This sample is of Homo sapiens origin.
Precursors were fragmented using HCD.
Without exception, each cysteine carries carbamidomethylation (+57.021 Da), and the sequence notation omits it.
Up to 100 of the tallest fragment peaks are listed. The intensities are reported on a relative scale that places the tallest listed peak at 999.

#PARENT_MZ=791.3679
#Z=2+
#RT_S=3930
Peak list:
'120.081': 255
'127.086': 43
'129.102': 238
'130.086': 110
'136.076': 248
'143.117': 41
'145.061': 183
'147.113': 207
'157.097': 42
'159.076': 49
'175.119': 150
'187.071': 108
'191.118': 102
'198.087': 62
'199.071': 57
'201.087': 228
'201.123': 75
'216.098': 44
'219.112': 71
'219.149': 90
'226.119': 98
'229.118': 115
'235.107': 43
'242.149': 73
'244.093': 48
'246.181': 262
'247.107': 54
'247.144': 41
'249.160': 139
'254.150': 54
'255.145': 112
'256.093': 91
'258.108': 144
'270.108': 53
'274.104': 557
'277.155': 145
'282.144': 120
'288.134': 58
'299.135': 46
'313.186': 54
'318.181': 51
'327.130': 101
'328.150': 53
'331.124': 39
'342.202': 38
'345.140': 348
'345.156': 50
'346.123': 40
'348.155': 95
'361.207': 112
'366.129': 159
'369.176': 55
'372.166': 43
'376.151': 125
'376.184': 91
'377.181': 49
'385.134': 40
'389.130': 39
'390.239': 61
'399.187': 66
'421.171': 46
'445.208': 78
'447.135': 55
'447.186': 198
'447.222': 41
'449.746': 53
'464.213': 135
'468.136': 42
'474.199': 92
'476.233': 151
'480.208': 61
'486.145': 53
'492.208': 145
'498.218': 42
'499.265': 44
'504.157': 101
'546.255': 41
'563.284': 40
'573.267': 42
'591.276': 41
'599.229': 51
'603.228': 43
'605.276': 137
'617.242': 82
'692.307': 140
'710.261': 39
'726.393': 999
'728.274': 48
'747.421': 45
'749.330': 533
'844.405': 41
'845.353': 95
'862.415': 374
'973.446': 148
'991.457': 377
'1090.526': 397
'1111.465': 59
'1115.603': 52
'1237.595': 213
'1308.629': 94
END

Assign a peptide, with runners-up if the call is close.
SGEAFVELGSEDDVK, 0.99

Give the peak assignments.
120.081 immonium F
129.102 y1-H2O
130.086 y1-NH3
145.061 b2
147.113 y1
159.076 int(GE-CO)
187.071 int(GE)
191.118 int(AF-CO)
201.087 int(EA)
201.123 int(VE-CO)
219.112 int(AF)
219.149 int(FV-CO)
229.118 int(VE)
246.181 y2
247.144 int(FV)
256.093 b3-H2O
258.108 int(GEA)
274.104 b3
318.181 int(AFV)
327.130 b4-H2O
342.202 int(VEL)
345.140 b4
348.155 int(EAF)
361.207 y3
376.184 int(FVE)
389.130 int(GSED)
447.135 int(SEDD)
447.222 int(EAFV)
464.213 a5
474.199 b5-H2O
476.233 y4
492.208 b5
563.284 a6
573.267 b6-H2O
591.276 b6
605.276 y5
692.307 y6
749.330 y7
844.405 y8-H2O
862.415 y8
973.446 y9-H2O
991.457 y9
1090.526 y10
1237.595 y11
1308.629 y12

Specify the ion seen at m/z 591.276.
The peak at m/z 591.276 belongs to b6, i.e. the first 6 residues (SGEAFV), charge 1+.